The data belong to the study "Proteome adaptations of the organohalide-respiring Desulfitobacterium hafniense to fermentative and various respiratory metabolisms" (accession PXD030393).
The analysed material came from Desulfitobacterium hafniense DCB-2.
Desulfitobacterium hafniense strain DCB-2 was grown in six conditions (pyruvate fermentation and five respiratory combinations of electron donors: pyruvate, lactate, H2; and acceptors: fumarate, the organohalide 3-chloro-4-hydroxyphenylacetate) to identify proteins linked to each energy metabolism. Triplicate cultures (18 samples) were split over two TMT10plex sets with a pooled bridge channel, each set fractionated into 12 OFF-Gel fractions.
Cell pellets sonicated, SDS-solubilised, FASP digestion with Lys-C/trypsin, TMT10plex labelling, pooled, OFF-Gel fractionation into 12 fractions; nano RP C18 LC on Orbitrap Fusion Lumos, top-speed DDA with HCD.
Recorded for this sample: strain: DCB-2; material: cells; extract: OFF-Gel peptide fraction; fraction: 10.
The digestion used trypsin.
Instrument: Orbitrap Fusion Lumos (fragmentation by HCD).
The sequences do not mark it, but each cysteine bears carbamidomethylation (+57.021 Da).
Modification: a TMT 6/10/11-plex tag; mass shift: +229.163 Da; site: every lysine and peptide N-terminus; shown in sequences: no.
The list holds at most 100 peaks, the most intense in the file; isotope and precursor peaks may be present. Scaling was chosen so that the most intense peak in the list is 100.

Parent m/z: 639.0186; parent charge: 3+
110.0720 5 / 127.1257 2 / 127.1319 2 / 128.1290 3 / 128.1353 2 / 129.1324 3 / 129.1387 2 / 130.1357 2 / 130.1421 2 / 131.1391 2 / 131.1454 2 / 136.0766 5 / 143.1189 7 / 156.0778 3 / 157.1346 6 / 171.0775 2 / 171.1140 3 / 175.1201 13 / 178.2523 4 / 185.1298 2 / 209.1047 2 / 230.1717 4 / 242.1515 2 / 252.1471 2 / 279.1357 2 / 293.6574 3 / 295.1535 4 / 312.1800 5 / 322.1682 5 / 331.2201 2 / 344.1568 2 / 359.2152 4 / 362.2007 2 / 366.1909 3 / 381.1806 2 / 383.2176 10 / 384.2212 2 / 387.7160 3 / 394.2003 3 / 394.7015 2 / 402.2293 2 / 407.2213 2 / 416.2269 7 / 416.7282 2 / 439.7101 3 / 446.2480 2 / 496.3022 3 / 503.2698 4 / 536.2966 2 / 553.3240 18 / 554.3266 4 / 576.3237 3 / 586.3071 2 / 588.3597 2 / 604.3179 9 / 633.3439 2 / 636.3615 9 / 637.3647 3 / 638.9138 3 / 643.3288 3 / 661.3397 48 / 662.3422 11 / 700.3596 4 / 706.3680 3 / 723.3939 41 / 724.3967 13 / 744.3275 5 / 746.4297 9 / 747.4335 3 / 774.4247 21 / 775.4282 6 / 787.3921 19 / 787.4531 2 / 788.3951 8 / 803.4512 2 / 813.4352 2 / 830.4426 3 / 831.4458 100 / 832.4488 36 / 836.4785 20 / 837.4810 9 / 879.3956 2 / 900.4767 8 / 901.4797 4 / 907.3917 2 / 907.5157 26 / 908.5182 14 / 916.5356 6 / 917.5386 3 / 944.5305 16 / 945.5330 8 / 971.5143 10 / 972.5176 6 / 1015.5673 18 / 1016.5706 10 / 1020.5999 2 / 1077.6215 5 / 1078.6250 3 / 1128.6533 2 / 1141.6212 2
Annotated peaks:
- y1, 175.1201
- y2, 312.1800
- y3, 383.2176
- y4, 496.3022
- y5, 553.3240
- y6, 700.3596
- y7, 787.3921
- y7 2+, 394.2003
- y8, 900.4767
- y9, 971.5143
- y11, 1141.6212
- b1, 359.2152
- b2, 446.2480
- b3, 503.2698
- b4, 604.3179
- b5, 661.3397
- b6, 774.4247
- b7, 831.4458
- b8, 944.5305
- b9, 1015.5673
- b10, 1128.6533
- y2-NH3, 295.1535
- y3-NH3, 366.1909
- y5-NH3, 536.2966
- y6-CH4SO, 636.3615
- y7-CH4SO, 723.3939
- y7-CH4SO 2+, 362.2007
- y8-CH4SO, 836.4785
- y9-CH4SO, 907.5157
- y10-CH4SO, 1020.5999
- y11-CH4SO, 1077.6215
- b4-H2O, 586.3071
- b5-H2O, 643.3288
- b7-H2O, 813.4352
- a1, 331.2201
- a4, 576.3237
- a6, 746.4297
- a7, 803.4512
- a8, 916.5356
- precursor-NH3 3+, 633.3439
- int GL-CO, 143.1189
- int IA-CO, 157.1346
- int GL, 171.1140
- int IA, 185.1298
- int AH, 209.1047
- int GIA, 242.1515
- Imm-H, 110.0720
- intact tag, 230.1717
- tag reporter, 127.1257
- tag reporter, 127.1319
- tag reporter, 128.1290
- tag reporter, 128.1353
- tag reporter, 129.1324
- tag reporter, 129.1387
- tag reporter, 130.1357
- tag reporter, 130.1421
- tag reporter, 131.1391
- tag reporter, 131.1454
- y3 isotope, 384.2212
- y7 2+ isotope, 394.7015
- y5 isotope, 554.3266
- y6-CH4SO isotope, 637.3647
- b5 isotope, 662.3422
- y7-CH4SO isotope, 724.3967
- a6 isotope, 747.4335
- b6 isotope, 775.4282
- y7 isotope, 788.3951
- b7 isotope, 832.4488
- y8-CH4SO isotope, 837.4810
- y8 isotope, 901.4797
- y9-CH4SO isotope, 908.5182
- a8 isotope, 917.5386
- b8 isotope, 945.5330
- y9 isotope, 972.5176
- b9 isotope, 1016.5706
- y11-CH4SO isotope, 1078.6250
Best candidate: ESGTGLGIAISM(+15.99)GIAHR (confident, 99%)
Modifications: oxidation on M12
Formula: C78[13C]4H140N23[15N]O26S
Precursor mass error: +7.5 ppm
Bond coverage: 16 of 16
Protein: histidine kinase (Dhaf_0916, B8FY92)
Taxon: Desulfitobacterium hafniense
Precursor neutral mass: 1914.034 Da
Order taken from the database: none